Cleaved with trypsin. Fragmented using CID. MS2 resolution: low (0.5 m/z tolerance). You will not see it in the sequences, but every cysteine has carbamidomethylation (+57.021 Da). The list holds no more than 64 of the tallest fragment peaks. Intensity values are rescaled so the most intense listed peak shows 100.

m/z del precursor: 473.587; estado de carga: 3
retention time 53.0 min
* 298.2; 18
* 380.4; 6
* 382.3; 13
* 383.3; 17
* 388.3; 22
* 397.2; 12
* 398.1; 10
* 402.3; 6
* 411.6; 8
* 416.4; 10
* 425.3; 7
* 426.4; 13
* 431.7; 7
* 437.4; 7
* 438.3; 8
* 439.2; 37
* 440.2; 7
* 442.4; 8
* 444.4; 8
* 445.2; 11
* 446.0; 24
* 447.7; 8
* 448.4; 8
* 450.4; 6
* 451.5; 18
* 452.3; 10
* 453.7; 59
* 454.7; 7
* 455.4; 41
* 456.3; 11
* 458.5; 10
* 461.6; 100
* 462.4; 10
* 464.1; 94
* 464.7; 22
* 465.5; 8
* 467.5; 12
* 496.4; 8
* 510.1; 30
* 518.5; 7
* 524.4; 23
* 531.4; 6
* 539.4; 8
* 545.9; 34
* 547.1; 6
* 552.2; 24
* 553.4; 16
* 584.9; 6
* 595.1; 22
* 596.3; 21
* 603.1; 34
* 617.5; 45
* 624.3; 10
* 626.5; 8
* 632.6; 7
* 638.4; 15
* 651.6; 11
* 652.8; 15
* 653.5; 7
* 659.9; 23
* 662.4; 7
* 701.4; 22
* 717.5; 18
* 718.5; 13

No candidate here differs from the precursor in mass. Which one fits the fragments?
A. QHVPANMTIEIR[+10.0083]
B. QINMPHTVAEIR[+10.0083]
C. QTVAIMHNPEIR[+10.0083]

Answer C: QTVAIMHNPEIR[+10.0083].

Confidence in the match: very high, 99%
Annotated peaks:
- y7²⁺, 453.7
- b8-H2O²⁺, 439.2
- y9²⁺, 545.9
- y4, 524.4
- y6²⁺, 388.3
- y2, 298.2
- y5, 638.4
- b4-H2O or b7-H2O²⁺, 382.3
- b8²⁺, 448.4